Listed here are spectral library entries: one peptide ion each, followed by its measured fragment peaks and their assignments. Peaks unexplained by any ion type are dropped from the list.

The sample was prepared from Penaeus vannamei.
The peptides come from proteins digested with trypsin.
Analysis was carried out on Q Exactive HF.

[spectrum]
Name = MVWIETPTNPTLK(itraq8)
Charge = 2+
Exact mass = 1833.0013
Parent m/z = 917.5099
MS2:
159.091,100% W immonium
203.121,16% a2
231.115,15% b2
305.208,19% intact tag
313.150,7% int PTN
417.195,36% b3
429.209,7% int WIE
451.315,43% y1
530.270,9% b4
564.398,9% y2
762.502,39% y4
1074.645,34% y7
1175.685,10% y8
ID confidence: 99%

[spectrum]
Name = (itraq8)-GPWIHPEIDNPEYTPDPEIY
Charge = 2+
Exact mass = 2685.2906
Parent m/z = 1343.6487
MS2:
110.071,11% H immonium
136.076,15% Y immonium
199.108,21% int TP
213.087,22% int PD
227.102,100% int PE
295.165,14% y2
340.186,56% int PEI
342.129,12% int DPE
362.230,21% b1
439.182,43% int PDPE
455.217,11% int PEID
521.261,49% y4
552.266,30% int PDPEI
617.371,11% a3
645.365,22% b3
730.459,14% a4
732.385,27% b10²⁺
733.343,23% y6
758.448,40% b4
845.430,30% b12²⁺
867.512,15% a5
895.510,72% b5
968.483,10% b14-H2O²⁺
1349.726,17% b9
1463.753,19% b10
ID confidence: 99%

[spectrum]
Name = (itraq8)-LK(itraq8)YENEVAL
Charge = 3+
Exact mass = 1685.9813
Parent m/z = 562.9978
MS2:
132.102,51% y1
136.076,23% Y immonium
203.139,34% y2
305.207,32% intact tag
418.291,25% b1
425.796,50% b2²⁺
507.328,24% b3²⁺
571.849,34% b4²⁺
628.871,45% b5²⁺
693.391,100% b6²⁺
ID confidence: 99%